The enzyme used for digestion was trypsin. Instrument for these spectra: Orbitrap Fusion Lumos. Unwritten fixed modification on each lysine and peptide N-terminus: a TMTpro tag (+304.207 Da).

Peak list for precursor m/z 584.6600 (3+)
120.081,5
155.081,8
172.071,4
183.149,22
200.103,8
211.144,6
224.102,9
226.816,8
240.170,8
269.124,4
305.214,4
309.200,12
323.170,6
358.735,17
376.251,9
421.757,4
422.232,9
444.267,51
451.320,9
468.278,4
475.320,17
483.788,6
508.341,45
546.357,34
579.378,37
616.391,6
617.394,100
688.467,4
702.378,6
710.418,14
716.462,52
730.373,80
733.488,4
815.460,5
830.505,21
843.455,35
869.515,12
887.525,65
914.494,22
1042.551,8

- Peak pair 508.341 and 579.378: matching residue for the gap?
  The observed gap, 71.037, agrees with the residue mass of alanine (A), 71.037.

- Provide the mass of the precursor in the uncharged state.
  The expression (m/z − 1.00728) × 3 evaluates to 1750.958 Da.

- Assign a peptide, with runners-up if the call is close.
  #1 YDFLAQMAGK 99%

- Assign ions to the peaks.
  m/z 120.081: immonium F
m/z 305.214: whole tag
m/z 451.320: y1
m/z 468.278: b1
m/z 508.341: y2
m/z 579.378: y3
m/z 702.378: a3
m/z 710.418: y4
m/z 730.373: b3
m/z 815.460: a4
m/z 843.455: b4
m/z 914.494: b5
m/z 1042.551: b6

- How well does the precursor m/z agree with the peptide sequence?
  The calculated value is m/z 584.6597, and the resulting error is +0.5 ppm.

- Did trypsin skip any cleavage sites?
  Zero.

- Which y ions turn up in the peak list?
  y1, y2, y3 and y4.